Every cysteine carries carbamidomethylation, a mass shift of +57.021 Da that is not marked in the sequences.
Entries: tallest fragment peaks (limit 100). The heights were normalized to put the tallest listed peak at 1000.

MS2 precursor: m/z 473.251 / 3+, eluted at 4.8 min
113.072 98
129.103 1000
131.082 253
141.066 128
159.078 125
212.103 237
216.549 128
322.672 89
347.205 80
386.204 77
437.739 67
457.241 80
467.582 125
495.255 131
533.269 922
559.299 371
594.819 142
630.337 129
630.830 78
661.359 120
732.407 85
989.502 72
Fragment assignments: 131.082 a2, 141.066 b2-H2O, 159.078 b2, 212.103 b3-H2O, 322.672 y6-NH3++, 347.205 y3, 386.204 internal AAKD, 437.739 y9++, 467.582 prec-NH3+++, 495.255 y10++, 533.269 y5, 559.299 y11++, 594.819 y12++, 630.337 y13++, 661.359 y6, 732.407 y7, 989.502 y10
Best candidate: GTAAKDAAAKGETAR
Est. probability: 99%
PTMs: none; Backbone bonds with an ion: 9 of 14; Protein: Non-homologous end joining protein Ku (ku, Q0RCZ8); Taxon: Frankia alni; Precursor neutral mass: 1416.731 Da; Residues the ladder does not order: G1-T2, G11-E12, T13-R15

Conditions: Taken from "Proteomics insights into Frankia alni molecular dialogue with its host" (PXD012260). The sample under study is from Frankia alni ACN14a. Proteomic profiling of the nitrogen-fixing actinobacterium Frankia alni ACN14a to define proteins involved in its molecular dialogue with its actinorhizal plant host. Sample details: strain: ACN14a. Cleavage enzyme: trypsin. Instrument: Q Exactive.